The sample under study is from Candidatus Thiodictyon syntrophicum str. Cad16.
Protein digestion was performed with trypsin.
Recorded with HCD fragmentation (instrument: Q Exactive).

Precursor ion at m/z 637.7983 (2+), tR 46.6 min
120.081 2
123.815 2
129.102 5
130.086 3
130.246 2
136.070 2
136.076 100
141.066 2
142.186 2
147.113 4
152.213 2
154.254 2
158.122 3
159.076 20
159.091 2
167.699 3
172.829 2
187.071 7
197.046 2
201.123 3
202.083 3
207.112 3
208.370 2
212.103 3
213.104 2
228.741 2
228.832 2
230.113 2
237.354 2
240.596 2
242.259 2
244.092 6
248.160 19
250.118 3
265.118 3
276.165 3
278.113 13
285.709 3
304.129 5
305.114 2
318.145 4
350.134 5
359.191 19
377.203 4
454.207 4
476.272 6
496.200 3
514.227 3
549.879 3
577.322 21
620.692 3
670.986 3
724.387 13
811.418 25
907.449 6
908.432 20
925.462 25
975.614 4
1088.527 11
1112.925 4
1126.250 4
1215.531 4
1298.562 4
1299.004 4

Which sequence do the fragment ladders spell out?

The 2+ precursor ion, m/z 637.7983, has neutral mass 1273.582 Da.

Beginning at water plus a proton (19.018), read the y ions from the C-terminus:
y1 147.113: +128.095 = K
y2 248.160: +101.047 = T
y3 377.203: +129.043 = E
y4 476.272: +99.069 = V
y5 577.322: +101.050 = T
y6 724.387: +147.065 = F
y7 811.418: +87.031 = S
y8 925.462: +114.044 = N
y9 1088.527: +163.065 = Y
From the last y ion up to MH+: 186.06 = tentatively W, or A + D, or E + G, order unknown

b series, read from the N-terminus, starting from a proton (1.007):
b(n) 187.071: +186.064 = tentatively W, or A + D, or E + G, order unknown
b(n) 350.134: +163.063 = Y

What the steps support is <gap 186.064>YNSFTVETK; they leave the rest open.

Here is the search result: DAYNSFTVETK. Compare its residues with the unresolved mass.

The gap of 186.064 is DA, calculated 186.064.
Its calculated mass is 1273.583 Da, and the precursor gives 1273.582.

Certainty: 0.99
Fragment assignments:
147.113 → y1
248.160 → y2
377.203 → y3
476.272 → y4
577.322 → y5
724.387 → y6
811.418 → y7
925.462 → y8
1088.527 → y9
187.071 → b2
350.134 → b3
129.102 → y1-H2O
130.086 → y1-NH3
359.191 → y3-H2O
907.449 → y8-H2O
908.432 → y8-NH3
159.076 → a2
201.123 → internal TV
202.083 → internal NS
250.118 → internal YN-CO
278.113 → internal YN
120.081 → imm F
136.076 → imm Y